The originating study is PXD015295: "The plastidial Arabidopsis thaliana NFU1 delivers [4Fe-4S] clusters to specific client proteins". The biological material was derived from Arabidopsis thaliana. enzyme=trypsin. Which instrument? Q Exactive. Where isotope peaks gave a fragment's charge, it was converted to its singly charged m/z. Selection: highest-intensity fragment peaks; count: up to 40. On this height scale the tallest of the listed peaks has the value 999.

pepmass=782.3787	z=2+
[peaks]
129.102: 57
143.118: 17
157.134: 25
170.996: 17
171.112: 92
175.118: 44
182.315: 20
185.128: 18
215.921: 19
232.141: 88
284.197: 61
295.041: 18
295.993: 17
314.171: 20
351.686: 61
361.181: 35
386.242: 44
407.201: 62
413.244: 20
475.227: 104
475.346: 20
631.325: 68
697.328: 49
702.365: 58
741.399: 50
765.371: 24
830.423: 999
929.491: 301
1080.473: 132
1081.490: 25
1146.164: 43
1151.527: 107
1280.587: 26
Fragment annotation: 175.118 (y1) | 232.141 (y2) | 361.181 (y3) | 475.227 (y4) | 631.325 (y5) | 702.365 (y6) | 830.423 (y7) | 929.491 (y8) | 1080.473 (y9) | 1151.527 (y10) | 697.328 (y12++) | 171.112 (b2) | 284.197 (b3) | 413.244 (b4) | 407.201 (y7-NH3++) | 143.118 (a2) | 157.134 (int(AL-CO)) | 185.128 (int(AL)) | 314.171 (int(ALE))
Peptide: VALEAC(+47.98)VQARNEGR
How sure: high, 90%
Modifications: trioxidation on C6 | Monoisotopic mass: 1562.7471 Da | Matched intensity: 84% | Source protein: Ribulose bisphosphate carboxylase large chain (rbcL, O03042) | Protein's organism: Arabidopsis thaliana | Neutral mass: 1562.743 Da